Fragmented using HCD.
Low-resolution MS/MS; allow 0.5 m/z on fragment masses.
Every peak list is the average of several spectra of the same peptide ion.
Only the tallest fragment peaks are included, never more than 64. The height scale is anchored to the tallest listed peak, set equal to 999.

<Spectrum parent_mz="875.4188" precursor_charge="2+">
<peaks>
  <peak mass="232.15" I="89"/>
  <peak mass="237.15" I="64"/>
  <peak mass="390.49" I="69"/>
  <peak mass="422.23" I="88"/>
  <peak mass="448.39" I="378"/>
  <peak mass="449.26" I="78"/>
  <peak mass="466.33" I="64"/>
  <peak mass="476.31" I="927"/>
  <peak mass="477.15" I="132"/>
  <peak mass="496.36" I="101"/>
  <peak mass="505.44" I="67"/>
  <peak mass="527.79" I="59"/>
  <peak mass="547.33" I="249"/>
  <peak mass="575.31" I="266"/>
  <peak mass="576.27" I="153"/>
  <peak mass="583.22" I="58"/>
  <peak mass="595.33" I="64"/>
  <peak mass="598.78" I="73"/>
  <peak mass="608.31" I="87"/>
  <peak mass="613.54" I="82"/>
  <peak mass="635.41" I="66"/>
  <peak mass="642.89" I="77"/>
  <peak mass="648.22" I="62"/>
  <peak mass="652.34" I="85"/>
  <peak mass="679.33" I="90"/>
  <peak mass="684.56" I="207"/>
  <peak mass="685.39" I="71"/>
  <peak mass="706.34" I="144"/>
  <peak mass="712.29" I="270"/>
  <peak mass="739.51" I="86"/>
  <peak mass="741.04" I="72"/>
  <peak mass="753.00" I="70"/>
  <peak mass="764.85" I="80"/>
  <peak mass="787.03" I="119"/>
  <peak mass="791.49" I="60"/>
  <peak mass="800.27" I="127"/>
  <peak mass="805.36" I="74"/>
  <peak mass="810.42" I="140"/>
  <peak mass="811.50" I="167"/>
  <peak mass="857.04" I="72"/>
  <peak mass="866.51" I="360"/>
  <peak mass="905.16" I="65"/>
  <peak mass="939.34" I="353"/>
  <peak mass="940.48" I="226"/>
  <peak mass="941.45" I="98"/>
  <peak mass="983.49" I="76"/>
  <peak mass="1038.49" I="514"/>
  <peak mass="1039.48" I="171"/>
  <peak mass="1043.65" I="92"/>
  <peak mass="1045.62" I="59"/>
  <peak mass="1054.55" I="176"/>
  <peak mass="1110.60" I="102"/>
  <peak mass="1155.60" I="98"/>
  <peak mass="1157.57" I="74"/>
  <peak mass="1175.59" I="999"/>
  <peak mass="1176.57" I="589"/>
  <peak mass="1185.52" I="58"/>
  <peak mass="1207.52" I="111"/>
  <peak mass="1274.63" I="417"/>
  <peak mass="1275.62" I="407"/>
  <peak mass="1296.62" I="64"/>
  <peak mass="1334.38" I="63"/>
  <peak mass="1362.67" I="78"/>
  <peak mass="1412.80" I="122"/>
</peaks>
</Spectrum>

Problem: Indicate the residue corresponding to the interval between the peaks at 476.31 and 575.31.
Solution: Measured gap 99.00 versus residue mass 99.07: a match to valine (V).

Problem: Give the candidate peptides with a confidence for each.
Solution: Q[-17.0265]NLHVHVEASGEQYR
Certainty: near certain

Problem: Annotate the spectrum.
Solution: 448.39 [y3-H2O or a4], 466.33 [y3], 476.31 [b4], 477.15 [b4+i], 547.33 [a5], 575.31 [b5], 595.33 [y4], 635.41 [y5-NH3], 642.89 [b12^2], 652.34 [y5], 706.34 [y12^2], 712.29 [b6], 739.51 [y6], 810.42 [y7], 811.50 [b7], 866.51 [p-H2O^2], 939.34 [y8], 983.49 [a9], 1038.49 [y9], 1039.48 [y9+i], 1155.60 [b11], 1157.57 [y10-H2O], 1175.59 [y10], 1176.57 [y10+i], 1274.63 [y11], 1275.62 [y11+i], 1412.80 [b13]

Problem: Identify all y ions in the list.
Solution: y3, y4, y5, y6, y7, y8, y9, y10, y11 and y12.

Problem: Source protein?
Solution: ATP-dependent 6-phosphofructokinase isozyme 2 (pfkB, P06999), residues 91 to 105.

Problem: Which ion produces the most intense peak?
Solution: m/z: 1175.59 | Ion: y10 | Description: the last 10 residues (HVEASGEQYR), charge 1+